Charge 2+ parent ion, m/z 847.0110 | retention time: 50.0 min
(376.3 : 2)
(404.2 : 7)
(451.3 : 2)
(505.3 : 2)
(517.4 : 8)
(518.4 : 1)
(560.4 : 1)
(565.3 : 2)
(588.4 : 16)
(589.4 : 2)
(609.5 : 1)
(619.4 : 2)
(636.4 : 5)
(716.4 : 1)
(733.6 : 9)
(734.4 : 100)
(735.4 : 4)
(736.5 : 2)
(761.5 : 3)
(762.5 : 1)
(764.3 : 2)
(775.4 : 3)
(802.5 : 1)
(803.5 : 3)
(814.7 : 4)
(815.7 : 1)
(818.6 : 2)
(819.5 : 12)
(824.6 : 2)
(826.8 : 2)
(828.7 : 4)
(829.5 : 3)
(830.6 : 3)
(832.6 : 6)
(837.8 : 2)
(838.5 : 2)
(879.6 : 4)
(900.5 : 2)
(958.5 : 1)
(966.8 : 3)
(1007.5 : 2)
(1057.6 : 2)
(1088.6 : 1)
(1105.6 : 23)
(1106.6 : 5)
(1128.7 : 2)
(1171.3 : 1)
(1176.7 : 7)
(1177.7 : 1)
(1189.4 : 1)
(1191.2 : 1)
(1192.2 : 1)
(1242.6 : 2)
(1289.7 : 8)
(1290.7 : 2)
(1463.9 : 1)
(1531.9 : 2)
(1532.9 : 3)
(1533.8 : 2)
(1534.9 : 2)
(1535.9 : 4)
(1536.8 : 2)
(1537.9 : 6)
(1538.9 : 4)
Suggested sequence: (+304.21)-VLATETVSHK(+304.21)
Posterior probability: 0.98
Mods: a TMTpro tag on the N-terminus and a TMTpro tag on K10
Molecular formula: C63[13C]14H131N15[15N]4O22
Calculated monoisotopic mass: 1692.0067 Da
Intensity explained: 27%
Species: Homo sapiens
Order not fixed by the main ion series: A3-E5, T6-H9
Assignments: 451.3 y1+, 1176.7 y8+, 1289.7 y9+, 404.2 b1+, 517.4 b2+, 818.6 b5+, 1242.6 b9+, 636.4 y9-H2O++, 376.3 a1+, 560.4 a3+, 588.4 y2+ or b3+, 1105.6 y7+ or b8+, 518.4 b2+ isotope, 1177.7 y8+ isotope, 1290.7 y9+ isotope

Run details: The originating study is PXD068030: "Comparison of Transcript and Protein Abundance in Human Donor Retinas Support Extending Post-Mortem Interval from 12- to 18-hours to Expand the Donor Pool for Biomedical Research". Sampled organism(s): Homo sapiens. Experimental condition: material: retina (macular punch inferior to fovea); mixed in multiplex: post-mortem interval 12 h and 18 h, 7 donors; fraction: high pH fraction 28% acetonitrile. Proteins were digested with trypsin. MS/MS on Orbitrap Eclipse, fragmentation by CID. Expect fragment mass errors of up to 0.5 m/z.